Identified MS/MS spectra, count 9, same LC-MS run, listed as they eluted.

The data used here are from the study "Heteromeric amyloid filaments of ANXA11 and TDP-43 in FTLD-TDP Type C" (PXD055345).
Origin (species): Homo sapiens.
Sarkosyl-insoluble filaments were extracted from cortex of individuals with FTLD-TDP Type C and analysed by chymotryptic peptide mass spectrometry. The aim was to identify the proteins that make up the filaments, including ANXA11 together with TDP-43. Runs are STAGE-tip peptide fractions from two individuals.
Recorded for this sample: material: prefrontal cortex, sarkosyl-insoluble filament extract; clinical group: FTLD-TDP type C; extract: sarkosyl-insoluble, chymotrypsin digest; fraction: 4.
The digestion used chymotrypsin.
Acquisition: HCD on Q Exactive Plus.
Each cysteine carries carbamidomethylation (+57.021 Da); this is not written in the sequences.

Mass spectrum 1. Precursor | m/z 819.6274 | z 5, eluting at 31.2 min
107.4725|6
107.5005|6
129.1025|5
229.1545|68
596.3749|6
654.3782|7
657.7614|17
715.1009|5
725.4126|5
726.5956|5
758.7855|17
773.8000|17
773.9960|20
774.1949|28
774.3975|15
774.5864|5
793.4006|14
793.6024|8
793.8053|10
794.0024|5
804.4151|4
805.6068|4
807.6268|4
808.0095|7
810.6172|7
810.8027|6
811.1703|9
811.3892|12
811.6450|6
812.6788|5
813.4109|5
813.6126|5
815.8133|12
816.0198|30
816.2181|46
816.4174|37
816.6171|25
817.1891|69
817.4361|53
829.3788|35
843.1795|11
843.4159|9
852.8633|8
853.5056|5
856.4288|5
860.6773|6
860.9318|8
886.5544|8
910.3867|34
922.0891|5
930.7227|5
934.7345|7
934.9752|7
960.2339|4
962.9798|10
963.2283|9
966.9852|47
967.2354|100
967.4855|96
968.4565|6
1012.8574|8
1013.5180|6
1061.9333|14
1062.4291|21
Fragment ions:
mz,ion
229.1545,y(2) +PL
654.3782,y(6)
725.4126,y(7) +A
853.5056,y(8) +K
596.3749,y(11) 2+ +PIK
773.9960,y(14) 2+ +RAK
886.5544,y(16) 2+ +PK
922.0891,y(17) 2+ +A
657.7614,y(18) 3+ +K
715.1009,y(20) 3+ +GD
758.7855,y(21) 3+ +M
829.3788,b(8)
852.8633,b(16) 2+
910.3867,b(17) 2+ +D
1061.9333,b(20) 2+ +MGD
815.8133,precursor-H2O 5+
816.0198,precursor-NH3 5+
816.2181,precursor-NH3 5+ 13C
816.4174,precursor-NH3 5+ 13C2
816.6171,precursor-NH3 5+ 13C3
1062.4291,b(20) 2+ 13C
Likeliest peptide: RSSTNPADSRTEASEDDMGDKAPKRAKPIKKAPKAEPL via the M+1 peak (0.90)

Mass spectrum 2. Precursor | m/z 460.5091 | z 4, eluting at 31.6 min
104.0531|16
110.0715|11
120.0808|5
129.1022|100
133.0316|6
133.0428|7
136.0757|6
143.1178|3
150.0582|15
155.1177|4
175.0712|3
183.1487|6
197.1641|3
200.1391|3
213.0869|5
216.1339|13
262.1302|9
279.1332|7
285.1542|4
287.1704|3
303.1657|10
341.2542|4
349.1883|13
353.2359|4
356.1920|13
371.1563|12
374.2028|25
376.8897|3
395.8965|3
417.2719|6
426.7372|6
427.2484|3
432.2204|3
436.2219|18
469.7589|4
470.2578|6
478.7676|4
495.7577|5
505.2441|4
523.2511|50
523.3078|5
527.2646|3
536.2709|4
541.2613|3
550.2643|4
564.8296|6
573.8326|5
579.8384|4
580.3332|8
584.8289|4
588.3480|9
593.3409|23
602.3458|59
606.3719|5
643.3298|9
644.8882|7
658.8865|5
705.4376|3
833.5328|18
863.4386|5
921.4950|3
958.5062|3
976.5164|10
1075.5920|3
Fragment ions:
mz,ion
150.0582,y(1) +M
349.1883,y(3) +KA
436.2219,y(4) +S
523.2511,y(5) +S
262.1302,y(5) 2+
341.2542,b(3) +KVL
833.5328,b(7)
417.2719,b(7) 2+
523.3078,b(9) 2+ +PD
573.8326,b(10) 2+ +T
602.3458,b(11) 2+ +G
658.8865,b(12) 2+ +I
505.2441,y(5)-H2O
564.8296,b(10)-H2O 2+
593.3409,b(11)-H2O 2+
175.0712,internal SS
200.1391,internal KA
213.0869,internal PD
216.1339,internal SK
285.1542,internal SSK-H2O
287.1704,internal SKA
303.1657,internal SSK
371.1563,internal PDTG
374.2028,internal SSKA
104.0531,imm M
110.0715,imm H
Likeliest peptide: KVLKQVHPDTGISSKAM (0.99)

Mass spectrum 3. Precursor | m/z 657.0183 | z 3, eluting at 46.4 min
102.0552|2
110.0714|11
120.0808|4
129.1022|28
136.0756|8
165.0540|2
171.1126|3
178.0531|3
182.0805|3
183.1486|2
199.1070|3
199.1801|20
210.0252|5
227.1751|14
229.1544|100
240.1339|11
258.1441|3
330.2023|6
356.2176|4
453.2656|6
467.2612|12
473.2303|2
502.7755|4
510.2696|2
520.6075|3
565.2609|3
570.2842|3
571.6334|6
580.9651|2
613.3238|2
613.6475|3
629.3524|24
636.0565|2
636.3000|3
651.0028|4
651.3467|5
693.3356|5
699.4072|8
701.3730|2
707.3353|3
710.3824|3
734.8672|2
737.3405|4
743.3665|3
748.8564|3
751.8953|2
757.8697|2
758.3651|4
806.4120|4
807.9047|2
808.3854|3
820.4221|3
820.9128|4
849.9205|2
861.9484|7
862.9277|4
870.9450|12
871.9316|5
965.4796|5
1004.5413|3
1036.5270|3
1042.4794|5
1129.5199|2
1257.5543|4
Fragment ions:
mz,ion
229.1544,y(2) +PL
330.2023,y(3) +T
965.4796,y(9)
1036.5270,y(10) +A
743.3665,y(15) 2+
871.9316,y(17) 2+ +EK
227.1751,b(2) +LL
356.2176,b(3) +E
699.4072,b(7)
467.2612,b(9) 2+ +PH
1004.5413,b(10) +A
502.7755,b(10) 2+
710.3824,b(14) 2+
820.4221,b(16) 2+ +GY
870.9450,b(17) 2+ +T
734.8672,y(15)-NH3 2+
862.9277,y(17)-H2O 2+
701.3730,b(14)-H2O 2+
861.9484,b(17)-H2O 2+
199.1801,a(2)
651.0028,precursor-H2O 3+
651.3467,precursor-NH3 3+
171.1126,internal TP-CO
199.1070,internal TP
240.1339,internal EK-H2O
258.1441,internal EK
102.0552,imm E
110.0714,imm H
136.0756,imm Y
Likeliest peptide: LLEKGASPHATAKN[+0.9840]GYTPL (0.95)

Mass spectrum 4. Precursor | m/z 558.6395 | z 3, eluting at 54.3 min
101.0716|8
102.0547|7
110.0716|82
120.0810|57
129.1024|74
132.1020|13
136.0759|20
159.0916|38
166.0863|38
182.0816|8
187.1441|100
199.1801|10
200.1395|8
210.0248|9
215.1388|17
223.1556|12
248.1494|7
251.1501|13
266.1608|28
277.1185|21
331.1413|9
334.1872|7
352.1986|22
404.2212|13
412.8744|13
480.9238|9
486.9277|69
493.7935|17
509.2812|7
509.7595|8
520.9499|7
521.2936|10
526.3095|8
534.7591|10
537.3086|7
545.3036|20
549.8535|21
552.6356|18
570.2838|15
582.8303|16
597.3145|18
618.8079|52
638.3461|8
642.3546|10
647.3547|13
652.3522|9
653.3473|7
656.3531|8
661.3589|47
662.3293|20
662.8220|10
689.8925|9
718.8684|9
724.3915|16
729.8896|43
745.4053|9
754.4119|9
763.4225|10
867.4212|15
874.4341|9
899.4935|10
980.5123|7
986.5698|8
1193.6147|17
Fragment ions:
mz,ion
166.0863,y(1) +F
404.2212,y(6) 2+
1193.6147,y(10)
597.3145,y(10) 2+
661.3589,y(11) 2+ +K
729.8896,y(12) 2+ +H
486.9277,y(12) 3+
215.1388,b(2) +TI
352.1986,b(3) +H
537.3086,b(5) +KG
689.8925,b(12) 2+
754.4119,b(13) 2+ +E
277.1185,y(2)-H2O
652.3522,y(11)-H2O 2+
334.1872,b(3)-H2O
745.4053,b(13)-H2O 2+
187.1441,a(2)
223.1556,internal IH-CO
251.1501,internal IH
266.1608,internal HK
102.0547,imm E
110.0716,imm H
120.0810,imm F
Likeliest peptide: TIHKGSIEDRLKEF via the M+1 peak (0.99)

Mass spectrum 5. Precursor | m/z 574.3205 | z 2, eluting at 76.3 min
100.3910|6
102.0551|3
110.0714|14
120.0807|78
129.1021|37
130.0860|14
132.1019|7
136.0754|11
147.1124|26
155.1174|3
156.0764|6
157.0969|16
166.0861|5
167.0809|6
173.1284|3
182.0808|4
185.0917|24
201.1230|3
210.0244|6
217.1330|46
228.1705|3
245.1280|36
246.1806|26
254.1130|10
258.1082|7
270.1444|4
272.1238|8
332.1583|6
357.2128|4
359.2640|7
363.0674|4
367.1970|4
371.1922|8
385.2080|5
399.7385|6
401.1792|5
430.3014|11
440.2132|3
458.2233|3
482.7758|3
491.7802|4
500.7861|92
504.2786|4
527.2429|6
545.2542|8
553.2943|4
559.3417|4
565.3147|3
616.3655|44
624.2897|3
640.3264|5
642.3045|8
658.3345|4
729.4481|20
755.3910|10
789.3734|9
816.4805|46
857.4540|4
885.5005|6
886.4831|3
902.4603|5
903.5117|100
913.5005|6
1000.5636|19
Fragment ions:
mz,ion
147.1124,y(1) +K
246.1806,y(2) +V
359.2640,y(3) +I
430.3014,y(4) +A
559.3417,y(5) +E
616.3655,y(6) +G
729.4481,y(7) +L
816.4805,y(8) +S
903.5117,y(9) +S
1000.5636,y(10) +P
500.7861,y(10) 2+
245.1280,b(2) +FP
332.1583,b(3) +S
789.3734,b(8)
902.4603,b(9) +I
129.1021,y(1)-H2O
130.0860,y(1)-NH3
228.1705,y(2)-H2O
399.7385,y(8)-H2O 2+
885.5005,y(9)-H2O
886.4831,y(9)-NH3
491.7802,y(10)-H2O 2+
401.1792,b(4)-H2O
217.1330,a(2)
565.3147,precursor-H2O 2+
157.0969,internal PS-CO
167.0809,internal PS-H2O
173.1284,internal SL-CO
185.0917,internal PS
201.1230,internal SL
254.1130,internal PSS-H2O
258.1082,internal GEA
272.1238,internal PSS
371.1922,internal LGEA
385.2080,internal PSSL
102.0551,imm E
120.0807,imm F
Likeliest peptide: FPSSLGEAIVK (0.99)

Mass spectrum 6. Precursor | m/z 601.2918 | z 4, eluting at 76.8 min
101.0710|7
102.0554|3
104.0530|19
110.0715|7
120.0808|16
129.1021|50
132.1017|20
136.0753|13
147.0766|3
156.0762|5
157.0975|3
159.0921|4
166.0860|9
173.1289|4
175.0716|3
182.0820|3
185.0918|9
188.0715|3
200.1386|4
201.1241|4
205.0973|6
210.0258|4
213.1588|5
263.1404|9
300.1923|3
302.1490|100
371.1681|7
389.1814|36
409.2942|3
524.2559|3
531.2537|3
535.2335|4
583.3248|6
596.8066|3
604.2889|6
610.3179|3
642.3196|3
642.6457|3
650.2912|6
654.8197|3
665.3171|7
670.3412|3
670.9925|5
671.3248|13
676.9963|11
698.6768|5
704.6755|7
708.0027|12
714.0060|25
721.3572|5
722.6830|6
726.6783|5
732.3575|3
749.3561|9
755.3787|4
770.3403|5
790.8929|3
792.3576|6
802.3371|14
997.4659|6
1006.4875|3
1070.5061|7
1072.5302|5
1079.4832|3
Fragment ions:
mz,ion
132.1017,y(1) +L
263.1404,y(2) +M
755.3787,y(13) 2+
175.0716,b(2) +SS
792.3576,b(7)
1079.4832,b(10) +TGE
604.2889,b(11) 2+ +K
654.8197,b(12) 2+ +T
642.3196,b(17) 3+
1006.4875,b(18) 2+ +S
671.3248,b(18) 3+
1070.5061,b(19) 2+ +Q
714.0060,b(19) 3+
997.4659,b(18)-H2O 2+
147.0766,a(2)
101.0710,imm Q
102.0554,imm E
104.0530,imm M
Likeliest peptide: SSSKRMN[+0.9840]TGEKTTMRDLSQML (0.90)

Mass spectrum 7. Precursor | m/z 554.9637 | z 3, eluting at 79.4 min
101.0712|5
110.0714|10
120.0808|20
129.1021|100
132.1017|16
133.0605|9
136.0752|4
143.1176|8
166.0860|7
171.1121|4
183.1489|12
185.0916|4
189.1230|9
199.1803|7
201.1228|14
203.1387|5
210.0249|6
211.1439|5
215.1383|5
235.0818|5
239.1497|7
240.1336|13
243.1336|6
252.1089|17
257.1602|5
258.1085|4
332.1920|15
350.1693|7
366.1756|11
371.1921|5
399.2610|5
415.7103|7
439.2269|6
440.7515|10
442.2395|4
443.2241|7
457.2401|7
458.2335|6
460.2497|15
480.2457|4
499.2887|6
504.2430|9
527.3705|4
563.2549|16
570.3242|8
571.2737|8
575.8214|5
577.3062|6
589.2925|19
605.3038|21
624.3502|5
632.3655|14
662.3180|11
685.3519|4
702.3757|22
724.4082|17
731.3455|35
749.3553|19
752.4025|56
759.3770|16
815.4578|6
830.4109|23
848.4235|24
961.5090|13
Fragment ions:
mz,ion
133.0605,y(1) +N
332.1920,y(3) +KA
460.2497,y(4) +Q
589.2925,y(5) +E
702.3757,y(6) +L
815.4578,y(7) +I
252.1089,b(2) +NH
563.2549,b(5) +PDV
662.3180,b(6) +V
749.3553,b(7) +S
848.4235,b(8) +V
961.5090,b(9) +I
442.2395,y(4)-H2O
443.2241,y(4)-NH3
685.3519,y(6)-NH3
235.0818,b(2)-NH3
731.3455,b(7)-H2O
366.1756,b(7)-H2O 2+
830.4109,b(8)-H2O
415.7103,b(8)-H2O 2+
371.1921,internal LEQ
399.2610,internal VSVI
457.2401,internal EQKA
499.2887,internal LEQK
101.0712,imm Q
110.0714,imm H
Likeliest peptide: NHPDVVSVILEQKAN (0.99)

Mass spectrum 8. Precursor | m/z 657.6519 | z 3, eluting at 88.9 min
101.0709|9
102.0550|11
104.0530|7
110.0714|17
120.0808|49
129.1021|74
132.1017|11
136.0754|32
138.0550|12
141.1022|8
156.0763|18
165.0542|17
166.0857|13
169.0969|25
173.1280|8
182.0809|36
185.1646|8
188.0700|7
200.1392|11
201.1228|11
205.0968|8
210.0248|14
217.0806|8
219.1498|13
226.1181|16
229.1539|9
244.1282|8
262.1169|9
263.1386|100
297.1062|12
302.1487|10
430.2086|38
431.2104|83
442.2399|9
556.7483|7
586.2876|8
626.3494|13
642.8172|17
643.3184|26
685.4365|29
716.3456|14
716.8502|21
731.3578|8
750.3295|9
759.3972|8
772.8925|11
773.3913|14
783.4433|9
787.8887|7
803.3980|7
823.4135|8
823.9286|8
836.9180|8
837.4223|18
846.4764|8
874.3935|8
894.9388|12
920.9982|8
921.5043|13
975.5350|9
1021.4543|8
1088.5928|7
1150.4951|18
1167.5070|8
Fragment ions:
mz,ion
166.0857,y(1) +F
263.1386,y(2) +P
217.0806,b(2) +TD
874.3935,b(8)
1021.4543,b(9) +F
1150.4951,b(10) +E
442.2399,internal ARDV
102.0550,imm E
120.0808,imm F
Likeliest peptide: TDSEARDVFEKATVSAPF via the M+1 peak (0.90)

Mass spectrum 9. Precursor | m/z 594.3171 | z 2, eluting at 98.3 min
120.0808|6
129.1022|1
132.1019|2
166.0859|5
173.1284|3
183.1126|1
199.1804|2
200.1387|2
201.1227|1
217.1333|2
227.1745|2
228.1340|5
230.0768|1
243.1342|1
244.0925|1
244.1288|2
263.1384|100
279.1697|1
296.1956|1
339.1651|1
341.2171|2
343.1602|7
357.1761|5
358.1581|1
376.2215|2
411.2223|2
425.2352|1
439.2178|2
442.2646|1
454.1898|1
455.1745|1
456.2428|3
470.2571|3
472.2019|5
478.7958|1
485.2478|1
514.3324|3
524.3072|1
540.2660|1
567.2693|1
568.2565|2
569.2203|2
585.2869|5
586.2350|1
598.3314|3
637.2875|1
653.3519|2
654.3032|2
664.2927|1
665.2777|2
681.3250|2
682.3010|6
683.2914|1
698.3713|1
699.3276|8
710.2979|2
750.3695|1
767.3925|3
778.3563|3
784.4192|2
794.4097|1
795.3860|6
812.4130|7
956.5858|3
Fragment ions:
mz,ion
132.1019,y(1) +L
279.1697,y(2) +F
376.2215,y(3) +P
230.0768,b(2) +ND
343.1602,b(3) +L
472.2019,b(4) +E
699.3276,b(6) +NI
812.4130,b(7) +I
454.1898,b(4)-H2O
455.1745,b(4)-NH3
569.2203,b(5)-NH3
681.3250,b(6)-H2O
682.3010,b(6)-NH3
794.4097,b(7)-H2O
795.3860,b(7)-NH3
784.4192,a(7)
339.1651,internal LEN-H2O
341.2171,internal NII
357.1761,internal LEN
358.1581,internal DLE
470.2571,internal LENI
120.0808,imm F
Likeliest peptide: NDLENIIPFL (0.90)